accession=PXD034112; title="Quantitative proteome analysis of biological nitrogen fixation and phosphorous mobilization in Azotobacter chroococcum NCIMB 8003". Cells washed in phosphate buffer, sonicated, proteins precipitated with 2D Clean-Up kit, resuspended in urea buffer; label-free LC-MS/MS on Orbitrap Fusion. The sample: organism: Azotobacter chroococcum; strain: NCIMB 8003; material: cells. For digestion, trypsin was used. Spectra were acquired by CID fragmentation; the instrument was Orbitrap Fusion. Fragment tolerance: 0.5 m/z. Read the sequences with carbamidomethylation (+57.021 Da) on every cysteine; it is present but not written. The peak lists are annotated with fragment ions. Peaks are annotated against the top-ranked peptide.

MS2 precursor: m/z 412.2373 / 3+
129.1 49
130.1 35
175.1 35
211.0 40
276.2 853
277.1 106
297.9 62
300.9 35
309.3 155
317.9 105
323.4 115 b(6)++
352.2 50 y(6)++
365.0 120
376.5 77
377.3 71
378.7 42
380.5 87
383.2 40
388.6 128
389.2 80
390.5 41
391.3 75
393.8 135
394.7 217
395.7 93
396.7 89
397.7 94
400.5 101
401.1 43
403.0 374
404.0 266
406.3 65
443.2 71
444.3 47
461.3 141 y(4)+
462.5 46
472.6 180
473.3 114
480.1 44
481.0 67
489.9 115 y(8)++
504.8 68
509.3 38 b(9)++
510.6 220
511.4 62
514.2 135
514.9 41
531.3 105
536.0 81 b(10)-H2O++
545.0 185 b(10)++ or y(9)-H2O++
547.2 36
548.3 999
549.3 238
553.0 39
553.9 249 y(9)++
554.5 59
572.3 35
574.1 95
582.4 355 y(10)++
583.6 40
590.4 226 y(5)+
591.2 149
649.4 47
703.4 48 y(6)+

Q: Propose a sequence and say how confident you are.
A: AGKKFLEENAK
Match confidence: secure

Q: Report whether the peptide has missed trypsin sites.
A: The count is 2, after K3 and K4.